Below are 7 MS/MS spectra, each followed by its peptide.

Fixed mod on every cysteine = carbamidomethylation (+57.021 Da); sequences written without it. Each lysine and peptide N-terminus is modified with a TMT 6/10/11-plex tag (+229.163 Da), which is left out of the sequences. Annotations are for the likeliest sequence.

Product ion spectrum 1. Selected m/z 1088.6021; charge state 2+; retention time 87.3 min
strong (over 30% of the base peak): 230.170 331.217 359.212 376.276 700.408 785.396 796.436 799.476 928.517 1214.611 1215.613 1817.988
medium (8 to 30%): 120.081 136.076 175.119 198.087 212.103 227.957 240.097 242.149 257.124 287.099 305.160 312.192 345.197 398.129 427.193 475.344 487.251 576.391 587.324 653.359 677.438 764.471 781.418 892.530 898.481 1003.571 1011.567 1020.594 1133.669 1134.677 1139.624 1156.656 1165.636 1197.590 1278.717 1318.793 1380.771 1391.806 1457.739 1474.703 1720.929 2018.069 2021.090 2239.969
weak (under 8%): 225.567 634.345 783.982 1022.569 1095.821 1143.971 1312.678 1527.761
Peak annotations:
- y1, 175.119
- y6, 796.436
- y9, 1165.636
- y10, 1278.717
- y11, 1391.806
- y15, 1720.929
- y16, 1817.988
- b1, 359.212
- b6, 785.396
- b7, 898.481
- b8, 1011.567
- b9, 1139.624
- b11, 1380.771
- y2-NH3, 305.160
- a1, 331.217
- internal-PLT, 312.192
- internal-PSGGQ, 427.193
- F immonium, 120.081
- Y immonium, 136.076
- intact tag, 230.170
Top candidate: EPSGGQILQQIPLTYFR
Confidence in the match: firm
Competing matches: none
Formula: C97[13C]4H159N24[15N]O28; Error: +0.3 ppm; Protein: RE65335p (Dmel\CG13362, Q8SXG9)

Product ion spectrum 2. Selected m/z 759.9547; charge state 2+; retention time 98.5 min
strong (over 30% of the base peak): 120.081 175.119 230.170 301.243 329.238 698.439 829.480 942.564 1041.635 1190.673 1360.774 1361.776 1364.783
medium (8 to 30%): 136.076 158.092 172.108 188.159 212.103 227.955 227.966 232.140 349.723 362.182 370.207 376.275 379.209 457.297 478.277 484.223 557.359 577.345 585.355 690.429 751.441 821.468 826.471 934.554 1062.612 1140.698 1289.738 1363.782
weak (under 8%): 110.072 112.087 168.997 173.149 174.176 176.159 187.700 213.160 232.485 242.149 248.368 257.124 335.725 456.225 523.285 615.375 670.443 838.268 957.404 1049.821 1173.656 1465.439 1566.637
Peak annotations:
- y1, 175.119
- y2, 232.140
- y3, 379.209
- y4, 478.277
- y5, 577.345
- y6, 690.429
- y7, 821.468
- y8, 934.554
- y9, 1062.612
- y10, 1190.673
- b1, 329.238
- b2, 457.297
- b3, 585.355
- b4, 698.439
- b5, 829.480
- b6, 942.564
- b7, 1041.635
- b8, 1140.698
- y1-NH3, 158.092
- y3-NH3, 362.182
- a1, 301.243
- a3, 557.359
- a4, 670.443
- precursor-NH3^2, 751.441
- internal-IV, 213.160
- internal-QL, 242.149
- internal-QQ, 257.124
- internal-QQL, 370.207
- R-NH3 immonium, 112.087
- F immonium, 120.081
- intact tag, 230.170
Top candidate: VQQLMIVVFGR
Confidence in the match: firm
Competing matches: none
Formula: C67[13C]4H120N17[15N]O16S; Error: -0.4 ppm; Protein: Nuclear pore complex protein Nup205 (Nup205, Q8IQV9)

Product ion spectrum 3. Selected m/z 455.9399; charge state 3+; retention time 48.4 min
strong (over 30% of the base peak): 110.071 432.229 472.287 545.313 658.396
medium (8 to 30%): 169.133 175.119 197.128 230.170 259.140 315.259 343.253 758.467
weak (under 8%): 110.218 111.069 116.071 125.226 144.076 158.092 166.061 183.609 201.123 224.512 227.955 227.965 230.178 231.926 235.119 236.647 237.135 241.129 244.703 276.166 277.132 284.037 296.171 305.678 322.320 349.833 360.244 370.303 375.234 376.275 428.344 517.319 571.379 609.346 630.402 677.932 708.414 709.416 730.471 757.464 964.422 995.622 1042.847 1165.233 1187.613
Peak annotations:
- y1, 175.119
- y2, 276.166
- y3, 375.234
- y4, 472.287
- y4^2, 236.647
- y5, 609.346
- y6, 708.414
- b2, 432.229
- b3, 545.313
- b4, 658.396
- b5, 757.464
- y1-NH3, 158.092
- y2-NH3, 259.140
- y5-H2O^2, 296.171
- a3, 517.319
- a4, 630.402
- internal-PV-CO, 169.133
- internal-PV, 197.128
- internal-VT, 201.123
- internal-HP, 235.119
- internal-VH, 237.135
- H immonium, 110.071
- intact tag, 230.170
Top candidate: SDLIVHPVTR
Confidence in the match: firm
Competing matches: none
Formula: C58[13C]4H105N16[15N]O17; Error: -0.0 ppm

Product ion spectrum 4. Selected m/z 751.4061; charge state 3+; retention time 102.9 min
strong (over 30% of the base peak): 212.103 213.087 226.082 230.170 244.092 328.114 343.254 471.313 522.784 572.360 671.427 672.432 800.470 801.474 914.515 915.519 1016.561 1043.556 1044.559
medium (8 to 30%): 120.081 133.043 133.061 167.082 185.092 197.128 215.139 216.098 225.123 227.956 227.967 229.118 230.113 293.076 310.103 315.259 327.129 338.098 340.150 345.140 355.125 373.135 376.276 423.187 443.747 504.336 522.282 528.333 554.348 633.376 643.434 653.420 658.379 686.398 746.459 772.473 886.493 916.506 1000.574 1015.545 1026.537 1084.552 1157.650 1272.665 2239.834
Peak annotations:
- y1, 376.276
- y2, 504.336
- y3, 633.376
- y4, 746.459
- b1, 343.254
- b4, 658.379
- b6, 886.493
- a1, 315.259
- F immonium, 120.081
- C(cam) immonium, 133.043
- intact tag, 230.170
Top candidate: LPSMLDECLAFLEQK
Confidence in the match: good
Competing matches: none
Formula: C95[13C]8H168N20[15N]2O29S2; Error: -1.5 ppm; Protein: Dolichyl-phosphate beta-glucosyltransferase (wol, Q9VLQ1)

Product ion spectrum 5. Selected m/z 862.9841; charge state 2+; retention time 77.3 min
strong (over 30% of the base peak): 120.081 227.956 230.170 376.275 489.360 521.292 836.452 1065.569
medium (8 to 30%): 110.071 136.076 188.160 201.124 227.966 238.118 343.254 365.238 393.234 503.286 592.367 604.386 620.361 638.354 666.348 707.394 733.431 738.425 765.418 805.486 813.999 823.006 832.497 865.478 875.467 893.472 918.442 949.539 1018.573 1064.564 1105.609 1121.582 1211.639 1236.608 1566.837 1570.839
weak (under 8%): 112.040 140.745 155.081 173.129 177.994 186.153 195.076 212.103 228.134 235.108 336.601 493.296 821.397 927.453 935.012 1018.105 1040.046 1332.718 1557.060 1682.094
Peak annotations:
- y1, 376.275
- y2, 489.360
- y3, 604.386
- y4, 733.431
- y5, 832.497
- y6, 1018.573
- y7, 1105.609
- b1, 393.234
- b2, 521.292
- b3, 620.361
- b4, 707.394
- b5, 893.472
- b7, 1121.582
- b8, 1236.608
- b2-H2O, 503.286
- b5-H2O, 875.467
- a1, 365.238
- a2, 493.296
- a3, 592.367
- a5, 865.478
- Y immonium, 136.076
- intact tag, 230.170
Top candidate: YQVSWVEDIK
Confidence in the match: firm
Competing matches: none
Formula: C75[13C]8H127N15[15N]2O22; Error: -0.8 ppm; Protein: Translocon-associated protein subunit delta (Tapdelta, Q7KLX3)

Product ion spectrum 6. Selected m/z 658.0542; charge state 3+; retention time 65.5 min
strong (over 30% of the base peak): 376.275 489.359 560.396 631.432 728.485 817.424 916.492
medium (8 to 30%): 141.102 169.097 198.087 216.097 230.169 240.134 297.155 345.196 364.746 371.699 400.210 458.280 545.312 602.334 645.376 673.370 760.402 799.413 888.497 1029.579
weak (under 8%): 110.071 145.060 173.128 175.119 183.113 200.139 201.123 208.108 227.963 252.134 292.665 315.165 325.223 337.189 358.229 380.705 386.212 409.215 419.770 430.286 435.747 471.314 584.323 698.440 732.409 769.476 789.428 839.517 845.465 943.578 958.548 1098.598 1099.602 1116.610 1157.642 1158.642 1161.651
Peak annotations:
- y1, 376.275
- y2, 489.359
- y3, 560.396
- y4, 631.432
- y5, 728.485
- y5^2, 364.746
- y7, 943.578
- b1, 345.196
- b2, 458.280
- b3, 545.312
- b4, 602.334
- b5, 673.370
- b6, 760.402
- b7, 817.424
- b8, 916.492
- b9, 1029.579
- b10, 1116.610
- y6-NH3, 839.517
- b4-H2O, 584.323
- b7-H2O, 799.413
- b10-H2O, 1098.598
- a2, 430.286
- a5, 645.376
- a6, 732.409
- a7, 789.428
- a8, 888.497
- internal-PA-CO, 141.102
- internal-SG, 145.060
- internal-PA, 169.097
- internal-LS-CO, 173.128
- internal-LS-H2O, 183.113
- internal-SQ-H2O, 198.087
- internal-LS, 201.123
- internal-SQ, 216.097
- internal-PAA, 240.134
- internal-QPA, 297.155
- internal-ASGV, 315.165
- intact tag, 230.169
- b10-H2O+i, 1099.602
Top candidate: DLSGASGVLSQPAAIK
Confidence in the match: firm
Competing matches: none
Formula: C81[13C]8H152N20[15N]2O27; Error: +0.1 ppm; Protein: Uncharacterized protein, isoform C (Dmel\CG5756, A1ZB32)

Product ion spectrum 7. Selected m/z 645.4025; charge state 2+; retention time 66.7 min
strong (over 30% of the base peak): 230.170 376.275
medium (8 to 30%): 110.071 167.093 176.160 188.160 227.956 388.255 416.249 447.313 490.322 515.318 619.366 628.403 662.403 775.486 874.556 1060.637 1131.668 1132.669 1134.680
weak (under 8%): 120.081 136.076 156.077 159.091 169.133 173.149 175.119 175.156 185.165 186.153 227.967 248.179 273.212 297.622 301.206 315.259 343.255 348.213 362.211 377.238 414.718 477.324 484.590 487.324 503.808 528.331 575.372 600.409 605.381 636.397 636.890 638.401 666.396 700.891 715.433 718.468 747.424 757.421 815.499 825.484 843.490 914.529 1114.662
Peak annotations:
- y1, 376.275
- y2, 447.313
- y3, 575.372
- y4, 662.403
- y5, 775.486
- y6, 874.556
- b1, 416.249
- b2, 515.318
- b3, 628.403
- b4, 715.433
- b5, 843.490
- b6, 914.529
- b5-H2O, 825.484
- a2, 487.324
- a3, 600.409
- a5, 815.499
- precursor-H2O^2, 636.397
- precursor-NH3^2, 636.890
- W immonium, 159.091
- intact tag, 230.170
Top candidate: WVLSQAK
Confidence in the match: firm
Competing matches: none
Formula: C55[13C]8H102N12[15N]2O14; Error: -0.4 ppm

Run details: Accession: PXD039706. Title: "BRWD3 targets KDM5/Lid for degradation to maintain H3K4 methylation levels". The origin of the sample is Drosophila melanogaster. Experimental condition: material: embryos; time: 18-24 h after egg laying; extract: anti-HA immunoprecipitation; mixed conditions: BRWD3-HA IP and Oregon-R control IP, 3 replicates each. The proteins underwent trypsin digestion. Peptides were fragmented with HCD and the spectra were recorded on Orbitrap Fusion.